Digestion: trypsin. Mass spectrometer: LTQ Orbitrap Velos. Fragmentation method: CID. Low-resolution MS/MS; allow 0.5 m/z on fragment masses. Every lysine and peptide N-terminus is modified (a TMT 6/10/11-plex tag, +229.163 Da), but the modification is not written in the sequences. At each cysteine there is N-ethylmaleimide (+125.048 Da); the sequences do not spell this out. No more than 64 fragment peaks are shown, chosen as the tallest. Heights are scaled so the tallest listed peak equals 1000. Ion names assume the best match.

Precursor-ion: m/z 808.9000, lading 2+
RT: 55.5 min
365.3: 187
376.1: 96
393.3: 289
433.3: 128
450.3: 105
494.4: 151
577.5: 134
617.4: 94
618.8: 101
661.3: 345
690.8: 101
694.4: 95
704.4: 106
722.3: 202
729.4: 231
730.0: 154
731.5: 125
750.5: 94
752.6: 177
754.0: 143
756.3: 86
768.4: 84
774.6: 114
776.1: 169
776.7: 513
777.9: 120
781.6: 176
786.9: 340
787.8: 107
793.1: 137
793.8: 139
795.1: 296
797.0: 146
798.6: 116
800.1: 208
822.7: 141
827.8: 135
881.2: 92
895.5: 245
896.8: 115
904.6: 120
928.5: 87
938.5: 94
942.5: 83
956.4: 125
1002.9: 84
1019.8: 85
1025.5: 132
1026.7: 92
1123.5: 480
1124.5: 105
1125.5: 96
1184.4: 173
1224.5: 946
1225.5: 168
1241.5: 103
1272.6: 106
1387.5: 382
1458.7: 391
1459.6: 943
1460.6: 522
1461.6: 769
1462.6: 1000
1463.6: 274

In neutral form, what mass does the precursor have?
1615.785 Da, i.e. (m/z − 1.00728) × 2.

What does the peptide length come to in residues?
Number of residues: 8.

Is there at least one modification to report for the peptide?
No modifications to list.

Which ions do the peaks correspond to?
433.3: y2 +GK, 661.3: y3 +C, 895.5: y5 +SF, 1123.5: y6 +C, 1224.5: y7 +T, 393.3: b1 +Y, 494.4: b2 +T, 722.3: b3 +C, 956.4: b5 +SF, 1184.4: b6 +C, 1241.5: b7 +G, 704.4: b3-18, 938.5: b5-18, 365.3: a1, 694.4: a3, 800.1: parent-18^2, 1124.5: y6 13C, 1225.5: y7 13C

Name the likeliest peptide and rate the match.
YTCSFCGK
Probability correct: 99%